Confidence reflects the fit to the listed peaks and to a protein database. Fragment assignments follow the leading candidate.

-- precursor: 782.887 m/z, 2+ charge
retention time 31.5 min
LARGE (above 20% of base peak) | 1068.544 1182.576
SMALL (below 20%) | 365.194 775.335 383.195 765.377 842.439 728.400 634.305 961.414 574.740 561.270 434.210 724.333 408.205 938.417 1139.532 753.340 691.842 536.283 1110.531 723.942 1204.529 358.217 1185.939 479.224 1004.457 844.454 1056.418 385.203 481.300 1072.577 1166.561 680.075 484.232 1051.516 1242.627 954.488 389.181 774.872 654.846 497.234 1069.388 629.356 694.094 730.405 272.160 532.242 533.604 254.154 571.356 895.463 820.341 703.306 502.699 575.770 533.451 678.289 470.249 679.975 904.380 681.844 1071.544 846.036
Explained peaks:
254.15  a3+
272.16  internal AVT
383.20  b4+
479.22  b5-H2O+
497.23  b5+
691.84  y12++
728.40  y6+
820.34  b8-NH3+
842.44  y7+
938.42  b9+
1051.52  y9-NH3+
1068.54  y9+
1182.58  y10+
Matches:
1. (pyro)-QAVTNPENTFYAVK, highly likely, 90%
Modifications: cyclisation to pyroglutamate on the N-terminus | Theoretical neutral mass: 1563.7569 Da | Share of listed intensity explained: 49% | Bonds covered: 6 of 13 | Protein: Chaperone dnaK (AM587_10010429, W2HXT6) | Residues: 79-92 | Measured neutral mass: 1563.759 Da

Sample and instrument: The sample comes from Phytophthora nicotianae. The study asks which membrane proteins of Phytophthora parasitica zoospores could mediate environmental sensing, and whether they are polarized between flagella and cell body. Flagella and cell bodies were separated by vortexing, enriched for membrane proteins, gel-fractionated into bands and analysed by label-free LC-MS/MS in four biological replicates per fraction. Digestion was done with trypsin. MS used: timsTOF Pro.